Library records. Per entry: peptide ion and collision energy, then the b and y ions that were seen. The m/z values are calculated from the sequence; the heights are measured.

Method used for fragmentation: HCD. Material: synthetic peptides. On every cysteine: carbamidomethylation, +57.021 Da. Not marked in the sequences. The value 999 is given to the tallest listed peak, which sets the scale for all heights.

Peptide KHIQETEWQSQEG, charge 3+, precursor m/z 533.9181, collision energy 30
205.082   305 <y2>
266.161   93 <b2>
369.201   111 <b6 2+>
379.245   254 <b3>
420.173   75 <y4>
433.722   221 <b7 2+>
507.304   94 <b4>
526.762   709 <b8 2+>
590.791   999 <b9 2+>
634.307   608 <b10 2+>
636.346   242 <b5>
698.336   267 <b11 2+>
737.394   114 <b6>
866.437   791 <b7>
1052.516   474 <b8>
1180.575   82 <b9>

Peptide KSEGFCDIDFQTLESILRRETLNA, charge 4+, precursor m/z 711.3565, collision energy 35
173.092   11 <b3 2+>
204.098   42 <y2>
216.134   44 <b2>
275.137   13 <b5 2+>
317.182   10 <y3>
345.177   99 <b3>
355.152   28 <b6 2+>
402.198   100 <b4>
412.666   74 <b7 2+>
469.208   7 <b8 2+>
526.721   39 <b9 2+>
549.267   255 <b5>
586.841   157 <y10 2+>
597.664   9 <y15 3+>
600.255   18 <b10 2+>
651.362   211 <y11 2+>
703.373   27 <y6>
707.904   346 <y12 2+>
709.297   116 <b6>
712.043   11 <y18 3+>
758.428   999 <y13 2+>
822.457   533 <y14 2+>
824.324   597 <b7>
895.992   421 <y15 2+>
937.408   69 <b8>
953.505   621 <y16 2+>
1010.047   42 <y17 2+>
1052.435   223 <b9>
1067.561   45 <y18 2+>
1199.504   22 <b10>

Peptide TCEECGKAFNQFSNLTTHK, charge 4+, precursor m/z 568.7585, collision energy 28
147.113   149 <y1>
243.637   29 <y4 2+>
262.086   618 <b2>
284.172   193 <y2>
300.179   62 <y5 2+>
357.201   105 <y6 2+>
385.219   167 <y3>
391.128   137 <b3>
400.717   214 <y7 2+>
468.681   60 <b8 2+>
474.251   121 <y8 2+>
486.267   644 <y4>
512.604   88 <y13 3+>
520.171   127 <b4>
531.611   30 <y14 3+>
538.280   28 <y9 2+>
542.215   127 <b9 2+>
584.954   78 <y15 3+>
595.302   60 <y10 2+>
599.237   314 <b10 2+>
599.351   330 <y5>
627.969   63 <y16 3+>
663.266   567 <b11 2+>
670.983   479 <y17 3+>
680.201   54 <b5>
713.394   497 <y6>
724.326   319 <y18 3+>
736.800   40 <b12 2+>
768.402   90 <y13 2+>
796.913   94 <y14 2+>
800.426   999 <y7>
876.928   78 <y15 2+>
947.495   234 <y8>
1083.423   41 <b9>
1197.466   32 <b10>